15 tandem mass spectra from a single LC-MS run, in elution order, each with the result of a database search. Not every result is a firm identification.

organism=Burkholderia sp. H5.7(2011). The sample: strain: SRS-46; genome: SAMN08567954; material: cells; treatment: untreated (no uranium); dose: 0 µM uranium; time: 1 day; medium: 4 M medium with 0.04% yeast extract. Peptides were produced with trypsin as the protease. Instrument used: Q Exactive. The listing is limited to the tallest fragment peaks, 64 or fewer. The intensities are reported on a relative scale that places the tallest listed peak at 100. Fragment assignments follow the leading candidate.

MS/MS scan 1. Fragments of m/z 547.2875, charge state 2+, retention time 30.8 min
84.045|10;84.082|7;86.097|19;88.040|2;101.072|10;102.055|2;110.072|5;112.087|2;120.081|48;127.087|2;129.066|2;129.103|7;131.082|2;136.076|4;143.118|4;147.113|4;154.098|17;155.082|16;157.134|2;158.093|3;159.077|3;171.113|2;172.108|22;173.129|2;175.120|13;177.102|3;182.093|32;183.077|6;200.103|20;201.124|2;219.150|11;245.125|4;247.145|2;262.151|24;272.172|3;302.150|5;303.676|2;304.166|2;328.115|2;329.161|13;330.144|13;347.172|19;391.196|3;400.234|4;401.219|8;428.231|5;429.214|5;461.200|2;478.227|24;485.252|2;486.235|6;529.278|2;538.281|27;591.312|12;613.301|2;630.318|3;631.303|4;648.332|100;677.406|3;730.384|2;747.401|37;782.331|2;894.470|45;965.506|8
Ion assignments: 84.05 -> E-H2O immonium | 86.10 -> L/I immonium | 101.07 -> a1 | 102.06 -> E immonium | 112.09 -> R-NH3 immonium | 120.08 -> F immonium | 143.12 -> internal-GL-CO | 158.09 -> y1-NH3 | 171.11 -> internal-GL | 172.11 -> a2 | 173.13 -> internal-LS-CO | 175.12 -> y1 | 182.09 -> b2-H2O | 183.08 -> b2-NH3 | 200.10 -> b2 | 201.12 -> internal-LS | 219.15 -> internal-FV-CO | 245.13 -> y2-NH3 | 247.15 -> internal-FV | 262.15 -> y2 | 304.17 -> internal-FVG | 329.16 -> b3-H2O | 330.14 -> b3-NH3 | 347.17 -> b3 | 391.20 -> y3 | 428.23 -> b4-H2O | 429.21 -> b4-NH3 | 461.20 -> y4-NH3 | 478.23 -> y4 | 485.25 -> b5-H2O | 486.24 -> b5-NH3 | 538.28 -> precursor-H2O++ | 591.31 -> y5 | 630.32 -> y6-H2O | 631.30 -> y6-NH3 | 648.33 -> y6 | 747.40 -> y7 | 894.47 -> y8 | 965.51 -> y9
Assignment: QAFVGLSESR
Assignment confidence: 0.99
Error: +3.7 ppm
Share of listed intensity explained: 84%
Residues whose order the peaks leave open: none

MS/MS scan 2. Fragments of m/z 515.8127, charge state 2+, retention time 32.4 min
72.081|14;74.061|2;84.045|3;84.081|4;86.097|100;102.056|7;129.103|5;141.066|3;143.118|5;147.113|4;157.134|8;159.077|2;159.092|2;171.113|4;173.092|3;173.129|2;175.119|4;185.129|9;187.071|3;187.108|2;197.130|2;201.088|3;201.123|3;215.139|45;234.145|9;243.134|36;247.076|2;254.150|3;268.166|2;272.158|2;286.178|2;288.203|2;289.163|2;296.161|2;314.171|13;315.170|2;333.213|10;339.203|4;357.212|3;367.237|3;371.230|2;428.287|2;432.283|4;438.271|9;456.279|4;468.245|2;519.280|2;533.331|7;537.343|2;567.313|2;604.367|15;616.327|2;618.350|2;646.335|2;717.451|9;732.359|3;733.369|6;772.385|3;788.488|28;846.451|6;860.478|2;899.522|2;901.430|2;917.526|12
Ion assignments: 72.08 -> V immonium | 74.06 -> T immonium | 84.05 -> E-H2O immonium | 84.08 -> K-NH3 immonium | 86.10 -> L/I immonium | 102.06 -> E immonium | 129.10 -> y1-H2O | 147.11 -> y1 | 157.13 -> internal-AL-CO | 173.09 -> internal-AT | 173.13 -> internal-TV-CO | 185.13 -> internal-AL | 187.11 -> internal-VS | 201.09 -> internal-EA | 201.12 -> internal-TV | 215.14 -> a2 | 234.15 -> y2 | 243.13 -> b2 | 286.18 -> a3 | 296.16 -> b3-H2O | 314.17 -> b3 | 333.21 -> y3 | 357.21 -> internal-ALAT | 371.23 -> internal-ATVV | 432.28 -> y4 | 533.33 -> y5 | 604.37 -> y6 | 717.45 -> y7 | 788.49 -> y8 | 899.52 -> y9-H2O | 917.53 -> y9
Assignment: IEALATVVSK
Assignment confidence: 0.99
Error: +3.7 ppm
Share of listed intensity explained: 79%
Residues whose order the peaks leave open: none

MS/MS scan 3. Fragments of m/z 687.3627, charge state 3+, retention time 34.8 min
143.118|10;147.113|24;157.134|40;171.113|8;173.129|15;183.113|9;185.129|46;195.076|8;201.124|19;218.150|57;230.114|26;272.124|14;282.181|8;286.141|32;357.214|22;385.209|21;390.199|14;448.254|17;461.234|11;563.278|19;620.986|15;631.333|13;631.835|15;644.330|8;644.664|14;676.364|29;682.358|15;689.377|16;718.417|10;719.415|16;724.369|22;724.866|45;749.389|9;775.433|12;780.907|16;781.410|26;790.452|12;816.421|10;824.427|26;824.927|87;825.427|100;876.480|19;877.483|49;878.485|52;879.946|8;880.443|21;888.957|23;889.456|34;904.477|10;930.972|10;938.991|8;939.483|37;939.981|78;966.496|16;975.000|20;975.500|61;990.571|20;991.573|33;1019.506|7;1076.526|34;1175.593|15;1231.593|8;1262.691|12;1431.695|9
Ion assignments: 147.11 -> y1 | 157.13 -> a2 | 185.13 -> b2 | 201.12 -> y2-NH3 | 218.15 -> y2 | 390.20 -> y4 | 461.23 -> y5 | 644.33 -> y7-NH3
Assignment: IATQSLGELRQDSSLAGDAK
Assignment confidence: 0.90
Error: +5.7 ppm
Share of listed intensity explained: 14%
Residues whose order the peaks leave open: I1-A2, T3-L15, G17-D18

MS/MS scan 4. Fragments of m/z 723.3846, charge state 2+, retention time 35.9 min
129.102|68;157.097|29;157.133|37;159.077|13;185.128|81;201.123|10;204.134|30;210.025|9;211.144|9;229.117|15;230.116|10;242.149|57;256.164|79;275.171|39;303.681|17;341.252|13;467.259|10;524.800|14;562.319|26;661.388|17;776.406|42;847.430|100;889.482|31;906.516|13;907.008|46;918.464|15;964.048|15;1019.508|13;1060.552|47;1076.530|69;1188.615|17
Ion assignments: 129.10 -> a2 | 157.10 -> b2 | 204.13 -> y2 | 242.15 -> internal-IAG | 275.17 -> y3 | 562.32 -> y6 | 661.39 -> y7 | 776.41 -> y8 | 1060.55 -> y11 | 1188.62 -> y13
Assignment: GVTGAGNLDVSSIAGK
Assignment confidence: 0.99
Error: +1.7 ppm
Share of listed intensity explained: 37%
Residues whose order the peaks leave open: G1-V2, G4-A5, G6-L8, S11-I13, G15-K16

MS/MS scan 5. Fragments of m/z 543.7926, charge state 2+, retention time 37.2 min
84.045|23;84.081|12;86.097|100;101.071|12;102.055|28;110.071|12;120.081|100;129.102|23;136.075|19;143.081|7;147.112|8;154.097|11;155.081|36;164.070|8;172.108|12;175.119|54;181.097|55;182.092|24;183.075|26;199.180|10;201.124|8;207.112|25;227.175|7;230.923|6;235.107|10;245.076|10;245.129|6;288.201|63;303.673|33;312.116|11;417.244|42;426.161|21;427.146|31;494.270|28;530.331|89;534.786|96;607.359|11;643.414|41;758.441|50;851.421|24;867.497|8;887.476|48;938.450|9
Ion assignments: 84.05 -> E-H2O immonium | 86.10 -> L/I immonium | 101.07 -> a1 | 102.06 -> E immonium | 172.11 -> a2 | 175.12 -> y1 | 182.09 -> b2-H2O | 183.08 -> b2-NH3 | 199.18 -> internal-IL-CO | 227.18 -> internal-IL | 245.08 -> internal-ED | 288.20 -> y2 | 312.12 -> b3-NH3 | 417.24 -> y3 | 426.16 -> b4-H2O | 427.15 -> b4-NH3 | 530.33 -> y4 | 534.79 -> precursor-H2O++ | 643.41 -> y5 | 758.44 -> y6 | 887.48 -> y7
Assignment: QAEDILEIR
Assignment confidence: 0.99
Error: -1.0 ppm
Share of listed intensity explained: 63%
Residues whose order the peaks leave open: Q1-A2

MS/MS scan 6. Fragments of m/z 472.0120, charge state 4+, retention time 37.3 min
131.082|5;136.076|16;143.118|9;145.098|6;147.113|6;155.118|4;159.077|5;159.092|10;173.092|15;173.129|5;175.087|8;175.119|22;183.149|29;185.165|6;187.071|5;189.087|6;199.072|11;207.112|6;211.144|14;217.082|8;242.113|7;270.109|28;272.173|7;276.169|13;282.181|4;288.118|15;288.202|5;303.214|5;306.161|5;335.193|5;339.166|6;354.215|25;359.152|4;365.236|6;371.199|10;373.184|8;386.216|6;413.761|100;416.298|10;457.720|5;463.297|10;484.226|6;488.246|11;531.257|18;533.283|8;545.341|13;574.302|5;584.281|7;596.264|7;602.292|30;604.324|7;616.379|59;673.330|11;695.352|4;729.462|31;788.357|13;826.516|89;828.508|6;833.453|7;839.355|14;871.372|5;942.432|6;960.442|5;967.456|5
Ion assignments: 145.10 -> internal-TA-CO | 159.08 -> internal-DA-CO | 159.09 -> W immonium | 173.09 -> internal-TA | 175.12 -> y1 | 183.15 -> internal-PL-CO | 187.07 -> internal-DA | 189.09 -> internal-TD-CO | 199.07 -> internal-TD-H2O | 211.14 -> internal-PL | 217.08 -> internal-TD | 270.11 -> internal-TDA-H2O | 282.18 -> internal-PLA | 288.12 -> internal-TDA | 303.21 -> y2 | 365.24 -> y6++ | 413.76 -> y7++ | 416.30 -> y3 | 463.30 -> y8++ | 531.26 -> b4 | 545.34 -> y4 | 574.30 -> a5 | 584.28 -> b5-H2O | 602.29 -> b5 | 616.38 -> y5 | 673.33 -> b6 | 729.46 -> y6 | 788.36 -> b7 | 826.52 -> y7 | 942.43 -> b9-H2O | 960.44 -> b9
Assignment: KWTDAADTAVPLAELKR
Assignment confidence: 0.99
Error: +4.4 ppm
Share of listed intensity explained: 70%
Residues whose order the peaks leave open: K1-D4, T8-A9

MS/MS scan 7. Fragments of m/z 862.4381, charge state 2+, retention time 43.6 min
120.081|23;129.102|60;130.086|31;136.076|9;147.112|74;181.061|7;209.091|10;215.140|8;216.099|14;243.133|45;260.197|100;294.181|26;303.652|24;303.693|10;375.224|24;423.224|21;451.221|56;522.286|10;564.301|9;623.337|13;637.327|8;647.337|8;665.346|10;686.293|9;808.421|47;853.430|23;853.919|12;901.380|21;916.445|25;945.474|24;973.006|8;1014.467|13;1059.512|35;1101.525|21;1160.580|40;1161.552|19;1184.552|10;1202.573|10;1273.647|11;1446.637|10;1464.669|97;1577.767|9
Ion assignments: 120.08 -> F immonium | 129.10 -> y1-H2O | 130.09 -> y1-NH3 | 147.11 -> y1 | 209.09 -> b2 | 215.14 -> internal-LT | 216.10 -> internal-TN | 243.13 -> internal-LE | 260.20 -> y2 | 294.18 -> a3 | 375.22 -> y3 | 423.22 -> a4 | 451.22 -> b4 | 522.29 -> y4 | 564.30 -> b5 | 623.34 -> y5 | 637.33 -> y11++ | 647.34 -> b6-H2O | 665.35 -> b6 | 808.42 -> y7 | 853.43 -> precursor-H2O++ | 853.92 -> precursor-NH3++ | 916.45 -> b8 | 945.47 -> y8 | 1059.51 -> y9 | 1101.53 -> b10 | 1160.58 -> y10 | 1184.55 -> b11-H2O | 1202.57 -> b11 | 1273.65 -> y11 | 1446.64 -> b13-H2O | 1464.67 -> b13 | 1577.77 -> b14
Assignment: [Gln->pyro-Glu]-QPLELTNHGQTFDIK
Assignment confidence: 0.99
Error: +2.3 ppm
Share of listed intensity explained: 88%
Residues whose order the peaks leave open: Q1-P2, L3-E4, G9-Q10

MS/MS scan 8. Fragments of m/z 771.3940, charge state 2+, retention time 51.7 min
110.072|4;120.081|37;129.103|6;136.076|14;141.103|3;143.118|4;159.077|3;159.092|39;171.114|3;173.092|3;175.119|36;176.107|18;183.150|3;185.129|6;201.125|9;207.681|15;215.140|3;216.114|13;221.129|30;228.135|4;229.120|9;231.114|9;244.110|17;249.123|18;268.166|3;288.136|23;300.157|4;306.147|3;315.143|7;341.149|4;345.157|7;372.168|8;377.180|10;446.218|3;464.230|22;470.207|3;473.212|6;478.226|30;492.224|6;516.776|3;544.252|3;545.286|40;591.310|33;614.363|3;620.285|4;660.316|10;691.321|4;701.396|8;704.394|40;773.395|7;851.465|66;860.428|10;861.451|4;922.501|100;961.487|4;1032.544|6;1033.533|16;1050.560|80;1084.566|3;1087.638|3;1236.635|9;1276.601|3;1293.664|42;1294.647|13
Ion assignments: 120.08 -> F immonium | 159.08 -> internal-TG | 159.09 -> W immonium | 175.12 -> y1 | 215.14 -> internal-LT | 216.11 -> internal-GW-CO | 221.13 -> a2 | 231.11 -> b2-H2O | 244.11 -> internal-GW | 249.12 -> b2 | 288.14 -> b3-H2O | 306.15 -> b3 | 345.16 -> internal-TGW | 372.17 -> internal-GWQ | 377.18 -> y3 | 464.23 -> a4 | 473.21 -> internal-TGWQ | 478.23 -> y4 | 492.22 -> b4 | 516.78 -> y9-H2O++ | 591.31 -> y5 | 620.29 -> b5 | 691.32 -> b6 | 704.39 -> y6 | 851.47 -> y7 | 922.50 -> y8 | 1032.54 -> y9-H2O | 1033.53 -> y9-NH3 | 1050.56 -> y9 | 1236.64 -> y10 | 1293.66 -> y11
Assignment: FTGWQAFLLTSDR
Assignment confidence: 0.99
Error: +3.9 ppm
Share of listed intensity explained: 75%
Residues whose order the peaks leave open: F1-T2, S11-D12

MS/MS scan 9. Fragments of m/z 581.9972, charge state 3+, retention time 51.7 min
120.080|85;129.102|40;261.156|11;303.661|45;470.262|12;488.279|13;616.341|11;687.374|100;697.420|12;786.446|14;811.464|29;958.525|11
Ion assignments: 120.08 -> F immonium | 129.10 -> y1-H2O | 261.16 -> y3 | 488.28 -> y5 | 616.34 -> y6 | 687.37 -> y7 | 697.42 -> b7 | 786.45 -> y8 | 811.46 -> b8 | 958.53 -> b9
Assignment: VKAGELVNFVAQQVGGK
Assignment confidence: 0.90
Error: +1.1 ppm
Share of listed intensity explained: 85%
Residues whose order the peaks leave open: V1-V7, Q13-V14, G15-K17

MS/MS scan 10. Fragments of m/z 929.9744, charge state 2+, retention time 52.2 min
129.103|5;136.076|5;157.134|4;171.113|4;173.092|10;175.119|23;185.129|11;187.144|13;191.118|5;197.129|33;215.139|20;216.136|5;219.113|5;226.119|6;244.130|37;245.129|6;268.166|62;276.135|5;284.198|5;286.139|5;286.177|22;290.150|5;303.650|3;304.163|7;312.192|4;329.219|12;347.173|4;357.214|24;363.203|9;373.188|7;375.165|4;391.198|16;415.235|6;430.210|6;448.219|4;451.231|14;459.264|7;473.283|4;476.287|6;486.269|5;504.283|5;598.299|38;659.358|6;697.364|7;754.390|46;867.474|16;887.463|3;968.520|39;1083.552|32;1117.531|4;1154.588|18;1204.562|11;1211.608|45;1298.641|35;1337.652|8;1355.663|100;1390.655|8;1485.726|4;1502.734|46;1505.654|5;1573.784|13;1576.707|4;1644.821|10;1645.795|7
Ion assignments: 171.11 -> internal-LG | 173.09 -> internal-TA | 175.12 -> y1 | 187.14 -> a2 | 191.12 -> internal-AF-CO | 197.13 -> b2-H2O | 215.14 -> b2 | 219.11 -> internal-AF | 226.12 -> internal-TAA-H2O | 244.13 -> internal-TAA | 268.17 -> b3-H2O | 276.14 -> internal-AFG | 286.18 -> b3 | 290.15 -> internal-AAF | 304.16 -> y2 | 329.22 -> a4 | 347.17 -> internal-AAFG | 357.21 -> b4 | 391.20 -> internal-TAAF | 451.23 -> y3 | 476.29 -> a5 | 486.27 -> b5-H2O | 504.28 -> b5 | 598.30 -> y4 | 697.36 -> y5 | 754.39 -> y6 | 867.47 -> y7 | 968.52 -> y8 | 1083.55 -> y9 | 1154.59 -> y10 | 1211.61 -> y11 | 1298.64 -> y12 | 1337.65 -> y13-H2O | 1355.66 -> y13 | 1502.73 -> y14
Assignment: ITAAFGSGADTLGVFFER
Assignment confidence: 0.99
Error: +4.4 ppm
Share of listed intensity explained: 82%
Residues whose order the peaks leave open: I1-T2

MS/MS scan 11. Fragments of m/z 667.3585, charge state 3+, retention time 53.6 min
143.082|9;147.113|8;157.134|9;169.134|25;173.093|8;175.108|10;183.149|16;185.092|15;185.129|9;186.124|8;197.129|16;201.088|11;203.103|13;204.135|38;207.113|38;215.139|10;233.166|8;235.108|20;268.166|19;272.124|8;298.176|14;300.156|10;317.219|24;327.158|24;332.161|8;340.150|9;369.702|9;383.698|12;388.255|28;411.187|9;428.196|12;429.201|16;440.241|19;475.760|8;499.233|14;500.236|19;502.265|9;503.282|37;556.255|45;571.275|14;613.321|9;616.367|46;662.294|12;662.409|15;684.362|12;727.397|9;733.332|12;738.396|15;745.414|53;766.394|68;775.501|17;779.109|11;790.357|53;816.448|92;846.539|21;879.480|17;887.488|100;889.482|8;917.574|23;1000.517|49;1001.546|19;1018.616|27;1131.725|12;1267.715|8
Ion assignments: 143.08 -> internal-AA | 147.11 -> y1 | 157.13 -> internal-LA-CO | 169.13 -> internal-PV-CO | 173.09 -> internal-AE-CO | 185.13 -> internal-LA | 186.12 -> y2-H2O | 197.13 -> internal-PV | 201.09 -> internal-AE | 204.14 -> y2 | 207.11 -> a2 | 235.11 -> b2 | 268.17 -> internal-APV | 272.12 -> internal-AAE | 300.16 -> internal-LDA | 317.22 -> y3 | 332.16 -> b3 | 388.26 -> y4 | 428.20 -> internal-PVAC[Carbamidomethyl] | 429.20 -> internal-AELD | 499.23 -> internal-PVAC[Carbamidomethyl]A | 502.27 -> b5 | 503.28 -> y5 | 556.26 -> internal-PVAC[Carbamidomethyl]AG | 616.37 -> y6 | 662.29 -> b6 | 727.40 -> y7-H2O | 733.33 -> b7 | 745.41 -> y7 | 790.36 -> b8 | 816.45 -> y8 | 887.49 -> y9
Assignment: YAPVAC[Carbamidomethyl]AGPLLAAELDALGK
Assignment confidence: 0.99
Error: +4.4 ppm
Share of listed intensity explained: 60%
Residues whose order the peaks leave open: Y1-A2, V4-A5, P9-L11

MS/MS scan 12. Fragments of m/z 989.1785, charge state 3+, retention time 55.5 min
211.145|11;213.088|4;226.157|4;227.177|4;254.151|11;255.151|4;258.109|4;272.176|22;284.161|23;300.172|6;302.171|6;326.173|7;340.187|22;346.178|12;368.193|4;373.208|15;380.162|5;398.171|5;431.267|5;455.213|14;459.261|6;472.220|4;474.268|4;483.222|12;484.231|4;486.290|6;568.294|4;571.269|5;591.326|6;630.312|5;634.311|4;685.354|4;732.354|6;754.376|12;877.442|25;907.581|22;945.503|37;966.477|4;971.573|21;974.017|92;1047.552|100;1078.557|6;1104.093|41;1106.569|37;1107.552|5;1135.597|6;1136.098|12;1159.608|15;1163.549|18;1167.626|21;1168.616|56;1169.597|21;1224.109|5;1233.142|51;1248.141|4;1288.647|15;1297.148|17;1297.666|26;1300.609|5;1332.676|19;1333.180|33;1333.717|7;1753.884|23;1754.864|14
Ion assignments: 227.18 -> internal-II | 254.15 -> internal-GPV | 258.11 -> internal-QE | 284.16 -> b3-H2O | 302.17 -> b3 | 373.21 -> b4 | 474.27 -> y4 | 630.31 -> b6 | 732.35 -> y6 | 945.50 -> y16++ | 974.02 -> y17++ | 1047.55 -> y18++ | 1104.09 -> y19++ | 1159.61 -> y20-H2O++ | 1168.62 -> y20++ | 1233.14 -> y21++ | 1288.65 -> y22-NH3++ | 1297.15 -> y22++ | 1332.68 -> y23++ | 1333.18 -> y23++ isotope
Assignment: STIAQEEIFGPVLSIITYRDEEEAVR
Assignment confidence: 0.90
Error: +1.9 ppm
Share of listed intensity explained: 54%
Residues whose order the peaks leave open: S1-I3, P11-D20, E23-R26

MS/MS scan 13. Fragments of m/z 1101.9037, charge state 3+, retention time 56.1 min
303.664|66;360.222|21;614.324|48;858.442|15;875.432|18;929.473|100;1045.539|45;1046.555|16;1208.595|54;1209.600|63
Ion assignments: 360.22 -> y4 | 614.32 -> b6 | 858.44 -> b8 | 875.43 -> y9 | 929.47 -> b9 | 1045.54 -> y11 | 1208.60 -> y12 | 1209.60 -> y12 isotope
Assignment: RAVEGTPFAPLAEQM[Oxidation]TGPLIYGISEDAIAAAK
Assignment confidence: 0.60

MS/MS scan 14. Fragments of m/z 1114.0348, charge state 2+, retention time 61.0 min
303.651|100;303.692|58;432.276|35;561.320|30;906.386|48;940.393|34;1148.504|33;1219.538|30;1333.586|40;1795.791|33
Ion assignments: 432.28 -> y4 | 561.32 -> y5 | 906.39 -> b8 | 940.39 -> b16-NH3++ | 1148.50 -> b10 | 1219.54 -> b11 | 1333.59 -> b12 | 1795.79 -> b15
Assignment: TAREEGFDEIANWFETLAK
Assignment confidence: 0.90
Error: -1.9 ppm
Share of listed intensity explained: 64%
Residues whose order the peaks leave open: T1-D8, E9-I10, W13-F14, T16-K19

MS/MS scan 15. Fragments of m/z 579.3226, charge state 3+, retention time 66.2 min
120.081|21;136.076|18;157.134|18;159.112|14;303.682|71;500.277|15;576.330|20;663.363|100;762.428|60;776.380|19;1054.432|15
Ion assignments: 120.08 -> F immonium | 157.13 -> a2 | 500.28 -> b5 | 576.33 -> y6 | 663.36 -> y7 | 762.43 -> y8 | 776.38 -> b7
Assignment: LAESVFEVVVSGTVTAK
Assignment confidence: 0.90
Error: +3.2 ppm
Share of listed intensity explained: 68%
Residues whose order the peaks leave open: L1-V5, F6-E7, G12-K17